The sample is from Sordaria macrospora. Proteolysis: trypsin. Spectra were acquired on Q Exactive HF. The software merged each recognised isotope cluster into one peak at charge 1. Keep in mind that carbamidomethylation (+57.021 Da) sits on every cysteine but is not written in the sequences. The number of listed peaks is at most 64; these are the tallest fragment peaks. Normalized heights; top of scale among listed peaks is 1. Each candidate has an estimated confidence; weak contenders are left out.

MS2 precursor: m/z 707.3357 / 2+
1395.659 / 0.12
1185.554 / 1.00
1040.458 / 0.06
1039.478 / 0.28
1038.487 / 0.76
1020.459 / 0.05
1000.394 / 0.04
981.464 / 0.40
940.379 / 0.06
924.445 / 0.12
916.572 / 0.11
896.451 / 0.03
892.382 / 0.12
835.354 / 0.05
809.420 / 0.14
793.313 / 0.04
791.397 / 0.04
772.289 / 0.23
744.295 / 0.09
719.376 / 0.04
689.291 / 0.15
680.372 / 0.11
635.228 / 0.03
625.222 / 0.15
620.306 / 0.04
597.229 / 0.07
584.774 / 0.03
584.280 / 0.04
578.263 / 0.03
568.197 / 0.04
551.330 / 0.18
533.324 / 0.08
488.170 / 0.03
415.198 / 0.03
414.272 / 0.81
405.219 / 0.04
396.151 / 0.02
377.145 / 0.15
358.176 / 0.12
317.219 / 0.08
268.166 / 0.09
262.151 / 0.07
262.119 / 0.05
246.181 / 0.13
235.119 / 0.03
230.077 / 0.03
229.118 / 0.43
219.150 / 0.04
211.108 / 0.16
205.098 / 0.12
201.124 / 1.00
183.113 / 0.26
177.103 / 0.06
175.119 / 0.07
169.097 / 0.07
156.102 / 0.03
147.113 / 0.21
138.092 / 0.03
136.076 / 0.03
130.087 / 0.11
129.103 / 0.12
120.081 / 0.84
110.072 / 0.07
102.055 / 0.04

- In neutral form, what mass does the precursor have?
  1412.657 Da, obtained as 2 × (m/z − 1.00728).

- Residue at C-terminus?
  K (lysine).

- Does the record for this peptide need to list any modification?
  No, nothing to report.

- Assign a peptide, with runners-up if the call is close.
  EVFGGDEEHPAVK [confident]

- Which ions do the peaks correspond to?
  a1+	102.055
imm H	110.072
imm F	120.081
y1-H2O+	129.103
y1-NH3+	130.087
y1+	147.113
PA internal	169.097
FG-CO internal	177.103
a2+	201.124
FG internal	205.098
b2-H2O+	211.108
b2+	229.118
GGD internal	230.077
HP internal	235.119
y2+	246.181
FGG internal	262.119
PAV internal	268.166
y3+	317.219
b3-H2O+	358.176
FGGD internal	377.145
EEH internal	396.151
y4+	414.272
b4-H2O+	415.198
y5+	551.330
y11-H2O++	584.280
y6+	680.372
y7+	809.420
y8+	924.445
y9+	981.464
b9+	1000.394
y10+	1038.487
y11+	1185.554